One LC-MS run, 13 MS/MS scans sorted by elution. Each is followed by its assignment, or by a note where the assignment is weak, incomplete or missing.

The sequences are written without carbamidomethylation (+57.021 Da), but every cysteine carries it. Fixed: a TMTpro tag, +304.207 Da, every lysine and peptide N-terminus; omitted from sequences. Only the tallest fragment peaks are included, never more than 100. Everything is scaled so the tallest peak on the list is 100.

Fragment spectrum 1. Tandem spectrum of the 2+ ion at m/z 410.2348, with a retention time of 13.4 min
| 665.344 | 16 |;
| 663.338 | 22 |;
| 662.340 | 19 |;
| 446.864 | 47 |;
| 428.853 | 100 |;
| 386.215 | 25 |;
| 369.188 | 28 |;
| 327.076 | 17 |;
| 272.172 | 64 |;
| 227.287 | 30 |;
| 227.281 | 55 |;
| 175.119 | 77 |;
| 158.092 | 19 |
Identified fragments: none
Candidates, best first: unassigned

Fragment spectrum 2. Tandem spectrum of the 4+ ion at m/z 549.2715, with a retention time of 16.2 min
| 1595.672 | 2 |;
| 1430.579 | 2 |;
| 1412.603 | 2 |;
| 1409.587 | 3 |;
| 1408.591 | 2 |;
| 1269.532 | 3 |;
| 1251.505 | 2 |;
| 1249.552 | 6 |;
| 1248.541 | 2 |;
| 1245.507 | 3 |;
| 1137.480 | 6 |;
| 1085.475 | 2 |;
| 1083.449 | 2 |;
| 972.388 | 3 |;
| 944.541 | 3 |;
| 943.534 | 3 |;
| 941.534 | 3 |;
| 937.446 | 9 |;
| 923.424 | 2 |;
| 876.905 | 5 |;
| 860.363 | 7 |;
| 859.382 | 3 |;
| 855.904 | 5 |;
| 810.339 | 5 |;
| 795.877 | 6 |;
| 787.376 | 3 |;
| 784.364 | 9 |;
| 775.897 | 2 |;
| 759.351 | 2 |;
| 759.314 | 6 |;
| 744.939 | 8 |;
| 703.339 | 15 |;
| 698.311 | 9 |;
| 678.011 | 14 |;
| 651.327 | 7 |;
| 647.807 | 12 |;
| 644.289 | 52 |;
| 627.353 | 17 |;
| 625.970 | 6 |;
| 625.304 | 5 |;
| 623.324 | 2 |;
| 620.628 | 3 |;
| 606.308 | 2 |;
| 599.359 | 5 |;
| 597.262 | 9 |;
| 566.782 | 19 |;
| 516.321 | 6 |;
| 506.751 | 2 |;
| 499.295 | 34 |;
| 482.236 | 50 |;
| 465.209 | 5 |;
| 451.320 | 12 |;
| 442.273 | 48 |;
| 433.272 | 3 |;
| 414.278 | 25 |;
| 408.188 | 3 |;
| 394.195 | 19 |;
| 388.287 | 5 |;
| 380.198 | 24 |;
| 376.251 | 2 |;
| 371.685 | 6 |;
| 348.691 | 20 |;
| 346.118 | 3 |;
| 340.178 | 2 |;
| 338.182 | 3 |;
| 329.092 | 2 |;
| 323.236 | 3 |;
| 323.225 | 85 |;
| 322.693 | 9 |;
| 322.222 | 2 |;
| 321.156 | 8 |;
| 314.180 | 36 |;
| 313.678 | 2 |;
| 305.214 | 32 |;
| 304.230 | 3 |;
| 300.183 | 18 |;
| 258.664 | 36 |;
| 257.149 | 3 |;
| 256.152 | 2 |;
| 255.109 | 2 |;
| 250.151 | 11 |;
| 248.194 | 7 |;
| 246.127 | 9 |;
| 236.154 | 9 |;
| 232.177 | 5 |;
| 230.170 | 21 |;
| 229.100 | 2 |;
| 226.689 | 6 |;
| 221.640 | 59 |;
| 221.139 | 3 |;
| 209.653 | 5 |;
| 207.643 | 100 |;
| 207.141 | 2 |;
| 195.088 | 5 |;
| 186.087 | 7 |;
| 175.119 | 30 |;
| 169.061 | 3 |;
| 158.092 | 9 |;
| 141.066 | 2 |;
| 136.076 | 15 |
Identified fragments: none
Candidates, best first: unassigned

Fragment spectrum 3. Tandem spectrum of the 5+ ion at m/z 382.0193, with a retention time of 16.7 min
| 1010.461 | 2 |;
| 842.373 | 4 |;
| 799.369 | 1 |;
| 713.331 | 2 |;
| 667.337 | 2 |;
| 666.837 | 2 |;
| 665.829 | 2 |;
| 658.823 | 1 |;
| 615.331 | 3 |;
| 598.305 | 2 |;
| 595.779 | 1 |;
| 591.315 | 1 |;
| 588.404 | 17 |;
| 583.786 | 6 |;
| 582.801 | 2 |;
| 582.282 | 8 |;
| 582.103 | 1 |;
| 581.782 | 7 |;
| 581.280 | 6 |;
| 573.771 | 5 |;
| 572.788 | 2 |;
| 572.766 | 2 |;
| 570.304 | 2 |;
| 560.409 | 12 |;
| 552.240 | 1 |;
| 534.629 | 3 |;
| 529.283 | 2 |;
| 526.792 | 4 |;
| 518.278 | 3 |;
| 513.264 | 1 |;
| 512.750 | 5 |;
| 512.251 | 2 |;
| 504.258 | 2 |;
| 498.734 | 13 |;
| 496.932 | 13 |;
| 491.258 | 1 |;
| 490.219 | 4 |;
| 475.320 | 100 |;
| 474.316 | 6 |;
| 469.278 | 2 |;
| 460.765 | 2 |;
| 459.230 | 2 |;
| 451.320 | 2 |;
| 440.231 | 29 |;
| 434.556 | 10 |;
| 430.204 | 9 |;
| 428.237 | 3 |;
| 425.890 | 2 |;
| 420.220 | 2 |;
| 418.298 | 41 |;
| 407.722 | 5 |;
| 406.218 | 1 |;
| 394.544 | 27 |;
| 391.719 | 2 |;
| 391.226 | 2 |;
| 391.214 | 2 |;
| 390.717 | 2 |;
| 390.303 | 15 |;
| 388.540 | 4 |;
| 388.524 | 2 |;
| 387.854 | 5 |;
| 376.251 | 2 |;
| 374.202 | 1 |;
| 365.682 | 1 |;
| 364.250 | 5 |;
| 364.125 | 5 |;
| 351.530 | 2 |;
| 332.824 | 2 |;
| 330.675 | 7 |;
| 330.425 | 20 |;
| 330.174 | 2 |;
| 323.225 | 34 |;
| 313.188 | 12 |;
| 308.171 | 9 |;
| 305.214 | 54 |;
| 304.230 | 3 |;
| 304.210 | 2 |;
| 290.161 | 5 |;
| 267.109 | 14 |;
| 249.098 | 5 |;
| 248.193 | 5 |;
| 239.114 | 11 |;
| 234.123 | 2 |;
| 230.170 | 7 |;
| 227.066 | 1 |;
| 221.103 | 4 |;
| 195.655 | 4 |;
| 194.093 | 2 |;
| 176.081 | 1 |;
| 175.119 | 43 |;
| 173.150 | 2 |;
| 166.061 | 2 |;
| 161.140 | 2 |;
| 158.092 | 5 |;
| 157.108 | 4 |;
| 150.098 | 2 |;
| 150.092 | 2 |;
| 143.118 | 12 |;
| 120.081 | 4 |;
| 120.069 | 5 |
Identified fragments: none
Candidates, best first: no confident match

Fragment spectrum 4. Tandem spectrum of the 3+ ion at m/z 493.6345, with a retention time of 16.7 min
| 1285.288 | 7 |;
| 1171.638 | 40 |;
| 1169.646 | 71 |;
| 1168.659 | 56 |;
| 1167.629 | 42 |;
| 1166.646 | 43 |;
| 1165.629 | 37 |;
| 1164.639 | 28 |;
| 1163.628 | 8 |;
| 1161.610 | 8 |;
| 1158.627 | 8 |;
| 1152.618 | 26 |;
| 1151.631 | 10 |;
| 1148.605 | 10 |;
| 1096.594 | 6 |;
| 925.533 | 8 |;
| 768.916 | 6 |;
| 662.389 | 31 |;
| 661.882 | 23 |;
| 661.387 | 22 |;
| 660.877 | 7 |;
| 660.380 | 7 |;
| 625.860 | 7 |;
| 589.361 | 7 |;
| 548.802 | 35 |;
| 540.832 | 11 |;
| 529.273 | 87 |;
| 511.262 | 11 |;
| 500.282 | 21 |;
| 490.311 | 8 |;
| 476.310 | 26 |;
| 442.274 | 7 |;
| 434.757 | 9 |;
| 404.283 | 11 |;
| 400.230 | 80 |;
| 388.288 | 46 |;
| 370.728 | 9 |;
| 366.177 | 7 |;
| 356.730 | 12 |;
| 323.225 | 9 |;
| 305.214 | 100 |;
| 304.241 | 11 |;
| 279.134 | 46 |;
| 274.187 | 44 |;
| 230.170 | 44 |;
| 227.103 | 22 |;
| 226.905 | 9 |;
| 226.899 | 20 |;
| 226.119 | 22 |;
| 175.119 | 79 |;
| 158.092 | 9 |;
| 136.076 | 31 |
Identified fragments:
y1 +R 175.119
y2 +V 274.187
y4 +PE 500.282
b3(2+) +NQK 490.311
y1-17 158.092
whole tag 305.214
Candidates, best first: {"NQKPEVR": 0.40}

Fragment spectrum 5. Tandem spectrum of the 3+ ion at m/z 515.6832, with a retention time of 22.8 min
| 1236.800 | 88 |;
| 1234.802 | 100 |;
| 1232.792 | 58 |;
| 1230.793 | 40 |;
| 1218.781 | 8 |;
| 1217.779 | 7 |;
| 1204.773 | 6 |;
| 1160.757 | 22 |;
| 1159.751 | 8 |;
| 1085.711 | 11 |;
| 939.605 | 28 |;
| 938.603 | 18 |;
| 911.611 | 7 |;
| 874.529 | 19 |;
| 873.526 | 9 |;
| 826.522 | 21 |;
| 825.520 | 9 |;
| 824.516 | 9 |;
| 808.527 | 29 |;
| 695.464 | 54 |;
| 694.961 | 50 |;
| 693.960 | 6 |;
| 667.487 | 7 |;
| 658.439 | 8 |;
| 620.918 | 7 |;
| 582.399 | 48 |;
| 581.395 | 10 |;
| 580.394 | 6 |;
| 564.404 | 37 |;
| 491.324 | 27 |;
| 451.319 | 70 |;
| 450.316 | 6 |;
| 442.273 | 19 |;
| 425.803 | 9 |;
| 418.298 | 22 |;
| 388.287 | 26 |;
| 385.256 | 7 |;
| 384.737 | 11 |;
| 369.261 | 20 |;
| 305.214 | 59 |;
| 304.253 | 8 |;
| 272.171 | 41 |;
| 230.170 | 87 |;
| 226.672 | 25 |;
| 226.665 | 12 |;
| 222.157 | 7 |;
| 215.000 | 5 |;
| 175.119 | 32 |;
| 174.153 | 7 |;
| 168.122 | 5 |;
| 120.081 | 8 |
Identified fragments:
y1 +K 451.319
y2 +L 564.404
b1 +H 442.273
b6(2+) 491.324
whole tag 305.214
Candidates, best first: {"HLLTVLLK": 0.65}

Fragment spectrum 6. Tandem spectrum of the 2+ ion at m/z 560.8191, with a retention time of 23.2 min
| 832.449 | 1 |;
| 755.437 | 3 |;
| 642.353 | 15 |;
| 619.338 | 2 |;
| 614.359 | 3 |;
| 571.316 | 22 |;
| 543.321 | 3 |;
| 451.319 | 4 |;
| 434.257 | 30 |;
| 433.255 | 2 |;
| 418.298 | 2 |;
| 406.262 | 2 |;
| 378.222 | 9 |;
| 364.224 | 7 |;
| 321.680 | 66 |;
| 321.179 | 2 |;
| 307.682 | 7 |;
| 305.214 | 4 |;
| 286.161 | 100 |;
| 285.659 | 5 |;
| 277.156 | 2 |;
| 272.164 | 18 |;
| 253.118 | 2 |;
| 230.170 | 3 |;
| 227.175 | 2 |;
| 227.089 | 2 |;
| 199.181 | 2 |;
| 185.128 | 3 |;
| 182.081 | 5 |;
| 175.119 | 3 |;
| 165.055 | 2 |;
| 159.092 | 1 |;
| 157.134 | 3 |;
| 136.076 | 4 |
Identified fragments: none
Candidates, best first: no confident match

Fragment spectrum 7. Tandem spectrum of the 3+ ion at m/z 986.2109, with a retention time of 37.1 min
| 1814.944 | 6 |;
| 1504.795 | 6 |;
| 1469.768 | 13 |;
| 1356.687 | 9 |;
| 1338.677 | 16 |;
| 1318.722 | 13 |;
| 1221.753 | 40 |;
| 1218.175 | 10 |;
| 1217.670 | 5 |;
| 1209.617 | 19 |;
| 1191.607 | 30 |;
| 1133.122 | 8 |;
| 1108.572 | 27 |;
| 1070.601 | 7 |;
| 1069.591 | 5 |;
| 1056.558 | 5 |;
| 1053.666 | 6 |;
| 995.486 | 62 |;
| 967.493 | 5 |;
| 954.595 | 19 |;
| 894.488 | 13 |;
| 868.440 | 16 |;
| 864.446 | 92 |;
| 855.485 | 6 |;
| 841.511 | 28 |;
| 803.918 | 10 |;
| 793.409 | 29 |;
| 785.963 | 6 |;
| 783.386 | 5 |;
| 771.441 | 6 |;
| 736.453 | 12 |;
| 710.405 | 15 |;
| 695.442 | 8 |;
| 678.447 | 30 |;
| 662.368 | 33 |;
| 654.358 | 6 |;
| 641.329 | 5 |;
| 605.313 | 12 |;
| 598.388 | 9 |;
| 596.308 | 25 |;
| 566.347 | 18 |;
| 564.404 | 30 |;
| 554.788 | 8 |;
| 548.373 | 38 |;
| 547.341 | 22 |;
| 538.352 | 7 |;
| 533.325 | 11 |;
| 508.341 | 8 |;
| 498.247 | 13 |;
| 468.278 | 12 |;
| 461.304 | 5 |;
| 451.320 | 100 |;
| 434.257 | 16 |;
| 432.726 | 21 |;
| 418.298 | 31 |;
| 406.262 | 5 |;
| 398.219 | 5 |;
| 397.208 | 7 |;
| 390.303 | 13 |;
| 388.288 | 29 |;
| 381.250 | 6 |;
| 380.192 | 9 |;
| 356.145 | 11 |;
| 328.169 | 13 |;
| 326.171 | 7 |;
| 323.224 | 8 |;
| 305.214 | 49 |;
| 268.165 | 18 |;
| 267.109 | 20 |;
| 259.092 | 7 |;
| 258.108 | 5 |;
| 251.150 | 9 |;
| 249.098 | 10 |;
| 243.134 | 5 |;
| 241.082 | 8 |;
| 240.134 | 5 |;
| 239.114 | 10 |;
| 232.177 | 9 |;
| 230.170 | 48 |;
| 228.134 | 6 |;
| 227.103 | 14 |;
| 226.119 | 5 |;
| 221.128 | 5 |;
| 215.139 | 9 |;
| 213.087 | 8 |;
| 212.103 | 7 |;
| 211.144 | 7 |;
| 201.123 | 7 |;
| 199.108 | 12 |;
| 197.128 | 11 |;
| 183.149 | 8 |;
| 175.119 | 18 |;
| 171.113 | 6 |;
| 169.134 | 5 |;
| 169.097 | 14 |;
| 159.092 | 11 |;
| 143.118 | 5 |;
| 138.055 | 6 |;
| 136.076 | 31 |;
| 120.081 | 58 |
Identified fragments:
y1 +K 451.320
y2 +L 564.404
y3 +N 678.447
y4 +Y 841.511
y5 +L 954.595
y6 +V 1053.666
y8 +PA 1221.753
b1 +I 418.298
b2 +E 547.341
b3 +D 662.368
b4 +M 793.409
b5 +A 864.446
b6 +M 995.486
b7 +L 1108.572
b8 +T 1209.617
b9 +F 1356.687
b10 +L 1469.768
b11(2+) +H 803.918
b12(2+) +E 868.440
b8-18 1191.607
b9-18 1338.677
a1 390.303
a6 967.493
int(AV-28) 143.118
int(PA) 169.097
int(AV) 171.113
int(LT-18) 197.128
int(EP-28) 199.108
int(LT) 215.139
int(EP) 227.103
int(NL) 228.134
int(HE-28) 239.114
int(HE-18) 249.098
int(LH) 251.150
int(HE) 267.109
int(PAV) 268.165
int(LHE) 380.192
int(PAVL) 381.250
int(EPAV) 397.208
int(FLH) 398.219
Imm-F 120.081
Imm-Y 136.076
whole tag 305.214
Candidates, best first: {"IEDMAMLTFLHEPAVLYNLK": 0.99}
Mods: only the fixed ones
Cleavages seen: 18 of 19

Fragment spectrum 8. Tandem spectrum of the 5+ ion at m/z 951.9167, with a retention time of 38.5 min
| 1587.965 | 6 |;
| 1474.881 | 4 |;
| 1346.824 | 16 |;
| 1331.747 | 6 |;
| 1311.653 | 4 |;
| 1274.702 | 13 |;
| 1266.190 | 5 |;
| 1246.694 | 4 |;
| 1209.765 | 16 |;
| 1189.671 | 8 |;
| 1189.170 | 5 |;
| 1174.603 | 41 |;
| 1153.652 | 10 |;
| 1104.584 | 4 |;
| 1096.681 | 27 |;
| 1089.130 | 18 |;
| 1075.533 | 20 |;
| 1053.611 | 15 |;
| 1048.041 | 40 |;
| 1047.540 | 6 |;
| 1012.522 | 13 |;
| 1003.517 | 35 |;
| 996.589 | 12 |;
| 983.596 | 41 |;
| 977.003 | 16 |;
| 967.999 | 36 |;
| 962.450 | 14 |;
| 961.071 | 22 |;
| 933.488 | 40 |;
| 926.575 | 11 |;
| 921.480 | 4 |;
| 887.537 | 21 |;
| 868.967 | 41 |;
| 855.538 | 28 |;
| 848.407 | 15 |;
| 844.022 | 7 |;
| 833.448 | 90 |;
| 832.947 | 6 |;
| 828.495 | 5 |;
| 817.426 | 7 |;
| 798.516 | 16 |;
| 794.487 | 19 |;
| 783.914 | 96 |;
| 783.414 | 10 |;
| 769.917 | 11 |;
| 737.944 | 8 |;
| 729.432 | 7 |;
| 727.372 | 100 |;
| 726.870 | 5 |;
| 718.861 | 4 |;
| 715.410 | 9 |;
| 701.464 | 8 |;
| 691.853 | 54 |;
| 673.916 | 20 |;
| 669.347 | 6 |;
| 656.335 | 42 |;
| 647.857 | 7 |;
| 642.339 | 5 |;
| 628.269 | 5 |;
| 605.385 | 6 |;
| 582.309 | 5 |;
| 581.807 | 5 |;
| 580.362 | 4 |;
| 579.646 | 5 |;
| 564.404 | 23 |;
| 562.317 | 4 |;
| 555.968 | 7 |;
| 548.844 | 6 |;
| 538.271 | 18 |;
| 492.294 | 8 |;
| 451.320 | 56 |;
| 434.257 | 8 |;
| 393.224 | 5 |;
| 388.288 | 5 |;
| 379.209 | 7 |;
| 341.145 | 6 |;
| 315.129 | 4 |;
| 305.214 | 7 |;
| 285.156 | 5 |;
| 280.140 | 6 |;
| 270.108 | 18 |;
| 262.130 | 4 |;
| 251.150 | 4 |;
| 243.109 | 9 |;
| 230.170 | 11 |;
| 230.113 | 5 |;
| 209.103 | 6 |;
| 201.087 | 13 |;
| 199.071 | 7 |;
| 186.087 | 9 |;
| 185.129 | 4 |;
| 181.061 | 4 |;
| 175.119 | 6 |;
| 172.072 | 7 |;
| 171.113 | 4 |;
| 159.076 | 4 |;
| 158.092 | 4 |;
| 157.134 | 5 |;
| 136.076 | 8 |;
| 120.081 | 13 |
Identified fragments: none
Candidates, best first: none found

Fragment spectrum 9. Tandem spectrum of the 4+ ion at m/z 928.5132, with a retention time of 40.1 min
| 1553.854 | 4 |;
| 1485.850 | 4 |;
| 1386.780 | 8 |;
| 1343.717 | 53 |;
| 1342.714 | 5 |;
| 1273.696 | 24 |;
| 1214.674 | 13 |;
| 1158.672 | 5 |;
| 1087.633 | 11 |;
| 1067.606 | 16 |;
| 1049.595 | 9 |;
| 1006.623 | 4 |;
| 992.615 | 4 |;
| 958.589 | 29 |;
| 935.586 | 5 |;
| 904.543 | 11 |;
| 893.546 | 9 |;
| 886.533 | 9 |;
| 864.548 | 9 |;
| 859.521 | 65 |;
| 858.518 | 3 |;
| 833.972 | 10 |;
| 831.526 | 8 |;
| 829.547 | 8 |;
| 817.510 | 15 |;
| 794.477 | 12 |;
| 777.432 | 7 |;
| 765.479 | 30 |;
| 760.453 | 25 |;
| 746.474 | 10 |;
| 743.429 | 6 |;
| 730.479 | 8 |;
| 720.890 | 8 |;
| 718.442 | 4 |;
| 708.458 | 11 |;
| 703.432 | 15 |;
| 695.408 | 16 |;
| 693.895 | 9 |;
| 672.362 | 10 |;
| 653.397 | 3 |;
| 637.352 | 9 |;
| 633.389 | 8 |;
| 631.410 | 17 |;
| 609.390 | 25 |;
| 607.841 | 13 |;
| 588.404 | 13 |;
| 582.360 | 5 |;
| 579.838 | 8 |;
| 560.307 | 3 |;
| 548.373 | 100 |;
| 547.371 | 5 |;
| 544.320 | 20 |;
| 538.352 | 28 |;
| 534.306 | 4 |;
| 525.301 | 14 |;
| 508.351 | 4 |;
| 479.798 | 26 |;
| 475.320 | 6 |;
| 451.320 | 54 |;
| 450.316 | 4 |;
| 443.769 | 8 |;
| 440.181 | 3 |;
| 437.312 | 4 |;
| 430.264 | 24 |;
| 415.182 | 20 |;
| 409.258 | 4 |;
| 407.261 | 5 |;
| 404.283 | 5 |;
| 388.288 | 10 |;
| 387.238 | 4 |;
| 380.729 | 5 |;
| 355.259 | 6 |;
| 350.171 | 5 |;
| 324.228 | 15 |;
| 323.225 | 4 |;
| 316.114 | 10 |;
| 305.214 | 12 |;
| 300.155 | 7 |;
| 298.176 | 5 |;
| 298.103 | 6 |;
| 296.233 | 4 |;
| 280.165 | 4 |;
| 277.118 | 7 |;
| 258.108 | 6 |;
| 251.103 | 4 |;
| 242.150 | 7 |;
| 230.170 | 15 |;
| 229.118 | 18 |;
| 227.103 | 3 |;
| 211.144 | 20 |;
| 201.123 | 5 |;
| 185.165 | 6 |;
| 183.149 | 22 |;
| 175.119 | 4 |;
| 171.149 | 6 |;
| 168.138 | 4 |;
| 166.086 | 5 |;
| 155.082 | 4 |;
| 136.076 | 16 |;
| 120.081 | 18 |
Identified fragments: none
Candidates, best first: not identified

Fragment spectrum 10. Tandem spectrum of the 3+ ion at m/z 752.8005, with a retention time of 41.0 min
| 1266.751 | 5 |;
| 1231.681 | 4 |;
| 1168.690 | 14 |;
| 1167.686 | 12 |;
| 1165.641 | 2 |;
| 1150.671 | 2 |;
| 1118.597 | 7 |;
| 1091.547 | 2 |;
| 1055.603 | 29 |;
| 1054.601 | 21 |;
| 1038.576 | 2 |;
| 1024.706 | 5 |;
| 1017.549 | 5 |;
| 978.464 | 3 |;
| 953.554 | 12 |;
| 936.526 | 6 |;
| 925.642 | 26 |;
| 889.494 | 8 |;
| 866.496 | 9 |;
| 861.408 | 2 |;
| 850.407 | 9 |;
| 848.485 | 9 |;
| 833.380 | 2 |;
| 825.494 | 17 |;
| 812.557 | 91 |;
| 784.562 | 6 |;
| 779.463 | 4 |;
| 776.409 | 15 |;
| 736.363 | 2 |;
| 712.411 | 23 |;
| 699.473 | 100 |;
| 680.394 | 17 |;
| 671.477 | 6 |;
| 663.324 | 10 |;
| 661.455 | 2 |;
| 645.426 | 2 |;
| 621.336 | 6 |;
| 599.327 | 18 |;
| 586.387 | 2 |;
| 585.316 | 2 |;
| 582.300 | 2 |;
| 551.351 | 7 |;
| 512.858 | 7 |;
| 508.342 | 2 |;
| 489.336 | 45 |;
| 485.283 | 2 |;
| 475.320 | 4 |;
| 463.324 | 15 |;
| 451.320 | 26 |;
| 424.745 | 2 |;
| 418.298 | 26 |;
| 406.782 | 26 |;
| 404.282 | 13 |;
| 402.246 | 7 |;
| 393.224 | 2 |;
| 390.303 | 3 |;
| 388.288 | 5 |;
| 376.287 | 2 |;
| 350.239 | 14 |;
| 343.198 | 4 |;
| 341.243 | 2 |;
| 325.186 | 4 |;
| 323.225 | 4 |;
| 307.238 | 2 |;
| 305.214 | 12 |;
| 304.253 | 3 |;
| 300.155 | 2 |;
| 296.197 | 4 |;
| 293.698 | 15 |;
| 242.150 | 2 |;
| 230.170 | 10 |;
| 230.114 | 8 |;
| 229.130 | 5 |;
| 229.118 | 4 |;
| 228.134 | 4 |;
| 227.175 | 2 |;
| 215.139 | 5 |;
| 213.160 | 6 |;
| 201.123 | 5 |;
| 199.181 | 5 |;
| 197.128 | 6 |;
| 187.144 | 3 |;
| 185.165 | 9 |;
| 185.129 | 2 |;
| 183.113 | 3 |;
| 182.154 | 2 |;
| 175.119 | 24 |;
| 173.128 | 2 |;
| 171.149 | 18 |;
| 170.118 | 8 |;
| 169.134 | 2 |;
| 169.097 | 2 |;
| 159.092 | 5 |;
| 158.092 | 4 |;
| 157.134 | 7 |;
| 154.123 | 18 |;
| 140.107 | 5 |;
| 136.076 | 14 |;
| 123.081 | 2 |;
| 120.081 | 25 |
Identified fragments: none
Candidates, best first: not identified

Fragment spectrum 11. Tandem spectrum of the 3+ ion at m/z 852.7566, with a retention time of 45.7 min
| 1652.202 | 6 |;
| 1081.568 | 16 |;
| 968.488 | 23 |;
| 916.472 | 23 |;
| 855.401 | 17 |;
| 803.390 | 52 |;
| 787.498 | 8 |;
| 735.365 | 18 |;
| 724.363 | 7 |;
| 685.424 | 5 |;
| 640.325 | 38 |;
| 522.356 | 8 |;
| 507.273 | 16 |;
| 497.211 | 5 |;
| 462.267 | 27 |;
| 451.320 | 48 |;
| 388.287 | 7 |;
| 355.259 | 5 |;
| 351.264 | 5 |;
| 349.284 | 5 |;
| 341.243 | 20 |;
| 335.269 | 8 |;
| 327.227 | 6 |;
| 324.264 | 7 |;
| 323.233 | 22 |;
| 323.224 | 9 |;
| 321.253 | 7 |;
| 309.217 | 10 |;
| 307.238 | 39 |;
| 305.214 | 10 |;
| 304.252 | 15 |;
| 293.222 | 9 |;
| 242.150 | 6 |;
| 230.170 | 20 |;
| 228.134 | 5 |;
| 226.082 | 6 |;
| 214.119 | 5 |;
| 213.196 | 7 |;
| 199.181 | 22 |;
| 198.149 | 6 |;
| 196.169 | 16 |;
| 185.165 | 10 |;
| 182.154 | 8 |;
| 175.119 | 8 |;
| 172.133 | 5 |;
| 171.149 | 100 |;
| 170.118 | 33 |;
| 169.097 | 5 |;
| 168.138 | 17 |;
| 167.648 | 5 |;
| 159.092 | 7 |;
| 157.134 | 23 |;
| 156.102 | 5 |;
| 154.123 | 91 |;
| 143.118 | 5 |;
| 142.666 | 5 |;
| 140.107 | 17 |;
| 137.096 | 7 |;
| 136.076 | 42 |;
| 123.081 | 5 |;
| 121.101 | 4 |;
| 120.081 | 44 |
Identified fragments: none
Candidates, best first: not identified

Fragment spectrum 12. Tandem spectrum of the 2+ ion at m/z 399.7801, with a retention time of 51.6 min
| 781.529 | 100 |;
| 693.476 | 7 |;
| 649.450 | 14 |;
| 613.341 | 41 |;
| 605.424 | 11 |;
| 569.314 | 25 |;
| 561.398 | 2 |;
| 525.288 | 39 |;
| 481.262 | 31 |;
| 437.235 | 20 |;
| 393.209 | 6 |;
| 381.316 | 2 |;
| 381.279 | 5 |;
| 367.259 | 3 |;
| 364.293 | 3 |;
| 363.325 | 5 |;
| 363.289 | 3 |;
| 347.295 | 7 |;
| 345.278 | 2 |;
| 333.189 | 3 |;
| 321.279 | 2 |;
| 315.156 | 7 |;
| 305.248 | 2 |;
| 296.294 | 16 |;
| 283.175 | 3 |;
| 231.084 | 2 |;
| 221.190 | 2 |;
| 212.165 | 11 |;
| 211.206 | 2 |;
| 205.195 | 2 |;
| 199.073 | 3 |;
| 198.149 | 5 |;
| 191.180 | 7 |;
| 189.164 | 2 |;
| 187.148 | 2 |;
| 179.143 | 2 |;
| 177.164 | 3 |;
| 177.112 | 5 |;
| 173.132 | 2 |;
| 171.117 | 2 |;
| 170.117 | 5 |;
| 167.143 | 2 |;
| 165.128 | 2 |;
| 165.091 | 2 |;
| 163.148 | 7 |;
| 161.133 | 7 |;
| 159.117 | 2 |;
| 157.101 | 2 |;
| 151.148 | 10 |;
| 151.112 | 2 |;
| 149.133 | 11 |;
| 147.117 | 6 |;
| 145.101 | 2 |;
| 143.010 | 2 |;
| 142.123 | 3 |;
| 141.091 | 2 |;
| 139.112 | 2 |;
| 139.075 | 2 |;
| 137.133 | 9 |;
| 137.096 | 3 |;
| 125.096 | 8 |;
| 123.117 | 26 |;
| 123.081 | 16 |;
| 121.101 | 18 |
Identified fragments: none
Candidates, best first: none found

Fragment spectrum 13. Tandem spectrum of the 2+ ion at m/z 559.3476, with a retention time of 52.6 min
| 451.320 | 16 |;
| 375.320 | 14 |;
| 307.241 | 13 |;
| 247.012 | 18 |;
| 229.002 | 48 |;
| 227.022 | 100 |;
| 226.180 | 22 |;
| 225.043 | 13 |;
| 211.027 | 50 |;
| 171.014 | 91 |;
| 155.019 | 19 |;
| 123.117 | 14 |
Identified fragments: none
Candidates, best first: no reliable match

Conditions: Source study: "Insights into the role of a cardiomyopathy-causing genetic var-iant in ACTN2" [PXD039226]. Sampled organism(s): Mus musculus. The study asks how the cardiomyopathy-causing Actn2 p.Met228Thr missense variant affects the developing heart, using homozygous mouse embryos, which die before birth. Ventricles from wild-type and homozygous E15.5 embryos (6 per group) were compared by TMT-labelled quantitative proteomics, multiplexed in a single run. E15.5 ventricular samples prepared and TMTpro 16-plex labelled with the EasyPep mini MS sample prep kit; LC-MS/MS on a Q Exactive HF; Proteome Discoverer 2.2 search against UniProt at 5% FDR. The sample: strain: C57BL/6J; material: embryonic heart ventricle; time: embryonic day 15.5; multiplexed genotypes: wild type and homozygous Actn2 p.Met228Thr (6 each). Enzyme: trypsin. Instrument | Q Exactive HF.